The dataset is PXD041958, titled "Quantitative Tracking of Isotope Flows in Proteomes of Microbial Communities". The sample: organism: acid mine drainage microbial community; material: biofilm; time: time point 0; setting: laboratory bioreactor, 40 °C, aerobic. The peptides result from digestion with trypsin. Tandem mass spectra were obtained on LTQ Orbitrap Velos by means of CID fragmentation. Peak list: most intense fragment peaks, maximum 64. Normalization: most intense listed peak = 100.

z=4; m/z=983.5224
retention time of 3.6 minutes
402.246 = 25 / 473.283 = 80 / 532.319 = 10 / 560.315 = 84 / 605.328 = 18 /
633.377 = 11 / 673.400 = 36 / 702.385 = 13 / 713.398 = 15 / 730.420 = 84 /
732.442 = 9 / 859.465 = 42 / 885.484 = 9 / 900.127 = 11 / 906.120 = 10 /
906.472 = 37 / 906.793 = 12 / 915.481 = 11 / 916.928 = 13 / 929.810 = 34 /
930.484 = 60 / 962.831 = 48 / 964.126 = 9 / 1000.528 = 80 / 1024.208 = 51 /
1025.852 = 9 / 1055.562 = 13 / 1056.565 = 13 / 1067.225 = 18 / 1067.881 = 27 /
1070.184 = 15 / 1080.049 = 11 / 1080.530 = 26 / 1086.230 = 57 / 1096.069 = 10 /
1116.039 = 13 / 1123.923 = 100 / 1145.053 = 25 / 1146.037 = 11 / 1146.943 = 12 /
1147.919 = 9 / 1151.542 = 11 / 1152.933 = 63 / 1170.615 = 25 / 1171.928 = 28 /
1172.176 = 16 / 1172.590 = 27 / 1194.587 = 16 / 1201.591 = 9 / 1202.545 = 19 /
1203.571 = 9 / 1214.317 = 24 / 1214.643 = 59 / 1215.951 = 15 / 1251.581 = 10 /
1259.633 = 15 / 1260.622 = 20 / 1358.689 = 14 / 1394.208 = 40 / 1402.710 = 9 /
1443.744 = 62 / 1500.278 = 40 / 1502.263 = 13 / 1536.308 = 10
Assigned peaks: 402.246 y3 +LNR; 473.283 y4 +A; 560.315 y5 +S; 673.400 y6 +I; 730.420 y7 +G; 859.465 y8 +E; 1358.689 b26++; 1394.208 b27++ +A; 1443.744 b28++ +V; 1500.278 b29++ +I; 713.398 y7-NH3; 1536.308 y30-NH3++
Top candidate: LGNQGLEEIIQLPLSAEESSQLAHSAAVIAEGISALNR as its M+2 isotope
Reliability: 0.90
Monoisotopic mass: 3928.0542 Da; Explained intensity: 31%; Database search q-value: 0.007; Residues whose order the peaks leave open: L1-A26, L36-R38